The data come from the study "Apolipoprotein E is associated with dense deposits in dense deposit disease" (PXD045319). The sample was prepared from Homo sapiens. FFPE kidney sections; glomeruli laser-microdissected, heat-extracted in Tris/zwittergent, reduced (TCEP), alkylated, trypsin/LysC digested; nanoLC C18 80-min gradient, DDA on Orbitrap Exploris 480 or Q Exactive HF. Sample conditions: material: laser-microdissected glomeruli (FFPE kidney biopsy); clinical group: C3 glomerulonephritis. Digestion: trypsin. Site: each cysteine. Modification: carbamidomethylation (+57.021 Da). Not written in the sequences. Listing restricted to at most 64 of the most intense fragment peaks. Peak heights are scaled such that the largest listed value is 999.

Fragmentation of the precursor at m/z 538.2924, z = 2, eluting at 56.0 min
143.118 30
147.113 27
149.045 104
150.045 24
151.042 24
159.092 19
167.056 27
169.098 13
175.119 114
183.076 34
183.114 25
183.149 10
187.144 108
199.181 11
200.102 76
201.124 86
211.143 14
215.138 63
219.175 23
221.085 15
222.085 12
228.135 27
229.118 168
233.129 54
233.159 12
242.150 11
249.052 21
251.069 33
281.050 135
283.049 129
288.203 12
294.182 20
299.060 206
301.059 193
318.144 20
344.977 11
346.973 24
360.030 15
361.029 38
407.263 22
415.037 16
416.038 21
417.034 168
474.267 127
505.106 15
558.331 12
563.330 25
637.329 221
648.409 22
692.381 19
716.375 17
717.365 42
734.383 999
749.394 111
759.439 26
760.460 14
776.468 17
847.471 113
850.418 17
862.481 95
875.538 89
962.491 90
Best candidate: LDLPYGLER
Chance of being right: 99%
Runners-up: none
PTMs: none
Elemental formula: C49H78N12O15
Calculated monoisotopic mass: 1074.5710 Da
Precursor mass error: -0.7 ppm
Explained intensity: 46%
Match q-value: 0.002
Taxon: Homo sapiens
Measured neutral mass: 1074.570 Da
Specificity: one end was not made by the enzyme
Labelled peaks: 175.12 [y1], 474.27 [y4], 637.33 [y5], 734.38 [y6], 847.47 [y7], 962.49 [y8], 229.12 [b2], 716.38 [y6-H2O], 201.12 [a2], 183.15 [LP-CO internal], 211.14 [LP internal], 318.14 [PYG internal]